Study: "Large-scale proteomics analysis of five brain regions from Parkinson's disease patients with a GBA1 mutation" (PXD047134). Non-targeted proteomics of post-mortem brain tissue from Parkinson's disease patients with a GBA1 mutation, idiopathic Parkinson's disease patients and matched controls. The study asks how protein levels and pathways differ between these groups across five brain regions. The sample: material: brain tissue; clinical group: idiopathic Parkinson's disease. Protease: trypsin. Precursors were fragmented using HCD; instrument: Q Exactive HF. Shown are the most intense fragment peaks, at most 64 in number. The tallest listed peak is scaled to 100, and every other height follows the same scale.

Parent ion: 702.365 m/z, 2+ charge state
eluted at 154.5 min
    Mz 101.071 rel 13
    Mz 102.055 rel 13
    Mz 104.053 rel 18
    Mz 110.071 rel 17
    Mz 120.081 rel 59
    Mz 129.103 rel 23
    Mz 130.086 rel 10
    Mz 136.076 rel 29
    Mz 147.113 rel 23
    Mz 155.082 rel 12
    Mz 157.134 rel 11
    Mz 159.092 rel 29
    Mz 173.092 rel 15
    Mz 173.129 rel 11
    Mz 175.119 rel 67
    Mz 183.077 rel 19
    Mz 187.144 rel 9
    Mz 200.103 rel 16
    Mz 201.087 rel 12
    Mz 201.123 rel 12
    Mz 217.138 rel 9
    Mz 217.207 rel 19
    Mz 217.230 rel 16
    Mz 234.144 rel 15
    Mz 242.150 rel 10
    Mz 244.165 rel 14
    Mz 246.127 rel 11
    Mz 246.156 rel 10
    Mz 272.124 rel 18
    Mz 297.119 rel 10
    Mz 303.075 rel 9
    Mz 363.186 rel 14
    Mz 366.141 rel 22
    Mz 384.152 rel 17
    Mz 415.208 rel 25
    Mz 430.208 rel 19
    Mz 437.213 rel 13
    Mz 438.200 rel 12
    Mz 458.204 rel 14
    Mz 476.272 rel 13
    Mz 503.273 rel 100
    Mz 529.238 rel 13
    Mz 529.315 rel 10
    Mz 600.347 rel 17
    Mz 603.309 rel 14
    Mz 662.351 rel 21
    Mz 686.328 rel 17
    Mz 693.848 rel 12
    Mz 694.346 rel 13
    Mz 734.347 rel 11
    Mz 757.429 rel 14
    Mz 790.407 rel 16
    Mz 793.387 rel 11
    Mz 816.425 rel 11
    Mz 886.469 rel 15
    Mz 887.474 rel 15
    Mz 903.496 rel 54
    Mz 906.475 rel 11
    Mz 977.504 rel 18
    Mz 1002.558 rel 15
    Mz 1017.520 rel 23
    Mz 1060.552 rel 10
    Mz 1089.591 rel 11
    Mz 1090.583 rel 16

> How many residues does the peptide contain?
A total of 12 residues.

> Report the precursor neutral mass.
Mass (neutral) 1402.715 Da, computed as (m/z − 1.00728) × 2.

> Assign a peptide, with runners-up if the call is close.
EANSVLQWLESK 0.99

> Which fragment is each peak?
147.113 = y1+, 234.144 = y2+, 363.186 = y3+, 476.272 = y4+, 662.351 = y5+, 790.407 = y6+, 903.496 = y7+, 1002.558 = y8+, 1089.591 = y9+, 201.087 = b2+, 129.103 = y1-H2O+, 130.086 = y1-NH3+, 886.469 = y7-NH3+, 183.077 = b2-H2O+, 297.119 = b3-H2O+, 384.152 = b4-H2O+, 102.055 = a1+, 173.092 = a2+, 693.848 = parent-NH3++, 101.071 = immonium Q, 159.092 = immonium W, 694.346 = parent-NH3++ M+1, 887.474 = y7-NH3+ M+1

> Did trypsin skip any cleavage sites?
Missed sites: 0.

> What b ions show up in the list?
b2.

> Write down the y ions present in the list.
y1, y2, y3, y4, y5, y6, y7, y8 and y9.